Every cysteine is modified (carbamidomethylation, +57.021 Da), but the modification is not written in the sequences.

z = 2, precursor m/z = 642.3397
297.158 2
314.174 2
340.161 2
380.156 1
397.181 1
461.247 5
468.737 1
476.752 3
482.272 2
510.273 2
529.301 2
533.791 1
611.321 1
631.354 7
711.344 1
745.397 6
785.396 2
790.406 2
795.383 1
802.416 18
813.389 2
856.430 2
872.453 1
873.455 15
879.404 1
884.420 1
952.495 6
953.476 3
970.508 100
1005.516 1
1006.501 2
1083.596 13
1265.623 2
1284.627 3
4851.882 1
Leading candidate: AEIPGANGITNAR
Reliability: 60%
Competing matches: AEIPAGNGITNAR (confidence 30%); AELPGANGITNAR (confidence 5%)
Annotation (top candidate):
297.158 2 ?
314.174 2 b3
340.161 2 int PGAN
380.156 1 ?
397.181 1 int PGANG
461.247 5 y4
468.737 1 ?
476.752 3 y10-H2O^2
482.272 2 ?
510.273 2 ?
529.301 2 ?
533.791 1 y11-NH3^2
611.321 1 ?
631.354 7 y6
711.344 1 ?
745.397 6 y7
785.396 2 ?
790.406 2 ?
795.383 1 ?
802.416 18 ?
813.389 2 ?
856.430 2 y9-NH3
872.453 1 ?
873.455 15 y9
879.404 1 ?
884.420 1 ?
952.495 6 y10-H2O
953.476 3 y10-NH3
970.508 100 y10
1005.516 1 ?
1006.501 2 ?
1083.596 13 y11
1265.623 2 ?
1284.627 3 ?
4851.882 1 ?

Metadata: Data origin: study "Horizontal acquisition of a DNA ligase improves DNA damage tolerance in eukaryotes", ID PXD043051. The sample material stems from Adineta vaga. Recorded for this sample: material: whole animal soluble protein extract. enzyme=trypsin. Data acquired on timsTOF Pro.